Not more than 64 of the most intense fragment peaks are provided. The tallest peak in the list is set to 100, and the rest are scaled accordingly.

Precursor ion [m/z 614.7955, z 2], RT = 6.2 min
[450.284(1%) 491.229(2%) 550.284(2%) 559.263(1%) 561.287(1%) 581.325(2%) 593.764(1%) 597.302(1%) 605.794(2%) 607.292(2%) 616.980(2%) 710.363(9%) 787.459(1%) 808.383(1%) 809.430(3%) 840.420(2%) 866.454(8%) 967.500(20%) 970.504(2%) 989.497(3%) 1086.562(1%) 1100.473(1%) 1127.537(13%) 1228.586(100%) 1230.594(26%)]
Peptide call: TC(cam)TGVEMFRK - 99%
Formula: C51H85N15O16S2
Intensity explained: 76%
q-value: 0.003
Protein: Elongation factor Tu (tufA, P0A6N3)
Residues: 255-264
Observed mass: 1227.576 Da
Termini: one end was not made by the enzyme
Ion assignments: 1228.586 -> precursor; 967.500 -> y8; 1127.537 -> y9; 710.363 -> y5; 866.454 -> y7; 809.430 -> y6; 581.325 -> y4; 605.794 -> precursor-H2O^2; 450.284 -> y3

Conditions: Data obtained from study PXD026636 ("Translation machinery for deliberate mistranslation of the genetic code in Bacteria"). Taxonomy: Escherichia coli. Sample details: material: affinity-purified GFP-mCherry reporter protein; extract: trypsin and chymotrypsin digest. Protein digestion was performed with trypsin. The measurements were made on timsTOF Pro.